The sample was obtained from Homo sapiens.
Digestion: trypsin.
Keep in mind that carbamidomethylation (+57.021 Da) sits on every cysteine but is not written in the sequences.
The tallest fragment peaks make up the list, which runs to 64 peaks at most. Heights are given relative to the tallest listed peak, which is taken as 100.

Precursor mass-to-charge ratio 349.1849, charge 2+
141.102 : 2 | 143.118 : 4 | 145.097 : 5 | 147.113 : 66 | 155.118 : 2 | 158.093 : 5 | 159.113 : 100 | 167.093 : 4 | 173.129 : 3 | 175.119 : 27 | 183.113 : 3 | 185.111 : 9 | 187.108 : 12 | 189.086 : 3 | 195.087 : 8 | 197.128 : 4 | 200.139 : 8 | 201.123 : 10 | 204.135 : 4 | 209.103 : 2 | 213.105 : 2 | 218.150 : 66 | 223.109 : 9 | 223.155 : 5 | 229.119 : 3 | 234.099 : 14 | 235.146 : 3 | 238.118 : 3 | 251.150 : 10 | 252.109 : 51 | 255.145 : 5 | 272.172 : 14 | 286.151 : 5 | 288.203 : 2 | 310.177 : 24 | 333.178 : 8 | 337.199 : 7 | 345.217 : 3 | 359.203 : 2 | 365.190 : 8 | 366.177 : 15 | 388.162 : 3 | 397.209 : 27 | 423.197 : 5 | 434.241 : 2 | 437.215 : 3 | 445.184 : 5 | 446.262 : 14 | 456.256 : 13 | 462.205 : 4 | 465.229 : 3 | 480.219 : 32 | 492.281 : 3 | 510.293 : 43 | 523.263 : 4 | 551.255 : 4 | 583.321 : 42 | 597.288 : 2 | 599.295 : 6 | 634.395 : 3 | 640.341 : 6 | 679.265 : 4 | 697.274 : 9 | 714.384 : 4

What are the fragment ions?
147.113: y1+ | 218.150: y2+ | 333.178: y3+ | 446.262: y4+ | 583.321: y5+ | 640.341: y6+ | 252.109: b3+ | 365.190: b4+ | 480.219: b5+ | 551.255: b6+ | 200.139: y2-H2O+ | 201.123: y2-NH3+ | 234.099: b3-H2O+ | 462.205: b5-H2O+ | 337.199: a4+ | 523.263: a6+ | 167.093: int(GH-CO) | 195.087: int(GH) | 223.155: int(HL-CO) | 229.119: int(LD) | 251.150: int(HL) | 366.177: int(HLD) | 423.197: int(GHLD) | 437.215: int(HLDA)

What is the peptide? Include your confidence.
1. GGHLDAK, probability 0.99

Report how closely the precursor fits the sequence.
Using the theoretical m/z of 349.1850, one obtains an error of -0.3 ppm.

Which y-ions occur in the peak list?
y1, y2, y3, y4, y5 and y6.

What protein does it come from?
Haptoglobin (HP, P00738), residues 164 to 170 (not unique: other genes encoding it, 2).